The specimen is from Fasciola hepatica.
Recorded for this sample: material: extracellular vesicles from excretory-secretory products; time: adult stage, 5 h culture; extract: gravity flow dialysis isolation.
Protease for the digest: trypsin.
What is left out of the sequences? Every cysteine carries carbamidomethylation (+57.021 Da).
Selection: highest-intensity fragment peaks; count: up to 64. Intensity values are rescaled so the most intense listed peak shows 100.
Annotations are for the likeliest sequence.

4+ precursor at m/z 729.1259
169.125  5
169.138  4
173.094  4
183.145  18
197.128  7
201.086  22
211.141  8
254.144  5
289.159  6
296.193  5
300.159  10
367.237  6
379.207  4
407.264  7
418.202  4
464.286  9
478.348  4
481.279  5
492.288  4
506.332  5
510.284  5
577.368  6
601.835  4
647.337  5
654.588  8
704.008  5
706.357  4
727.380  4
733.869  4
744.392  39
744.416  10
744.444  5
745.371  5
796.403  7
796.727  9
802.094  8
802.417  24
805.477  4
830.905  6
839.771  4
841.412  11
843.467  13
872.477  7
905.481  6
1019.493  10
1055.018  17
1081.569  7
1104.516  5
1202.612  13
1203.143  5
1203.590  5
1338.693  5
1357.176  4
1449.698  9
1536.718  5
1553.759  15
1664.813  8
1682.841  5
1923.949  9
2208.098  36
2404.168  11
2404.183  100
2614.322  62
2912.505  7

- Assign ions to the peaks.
  y21 (2404.183); y23 (2614.322); y6 (744.392); y19 (2208.098); b2 (201.086); y18++ (1055.018); y13 (1553.759); y7 (843.467); y21++ (1202.612); y14++ (841.412); b3 (300.159); y17++ (1019.493); y16 (1923.949); y12-NH3 (1449.698); y14-NH3 (1664.813); internal PL (211.141); y9 (1081.569); internal VP (197.128); internal VPLP (407.264); y2 (289.159); internal PLPVVA (577.368); y11 (1338.693); internal PVVAN (481.279); internal PLPVV (506.332); b5 (510.284); y13-NH3 (1536.718); y5 (647.337); y22+++ (839.771); a2 (173.094); b5-H2O (492.288); y12++ (733.869); y3 (418.202); b8 (805.477); y6-NH3 (727.380)

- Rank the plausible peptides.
  1. EAVPLPVVANNQQSQEQTHVPKTENR (99%)

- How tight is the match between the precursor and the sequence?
  The expected m/z is 729.1258, making the error +0.2 ppm.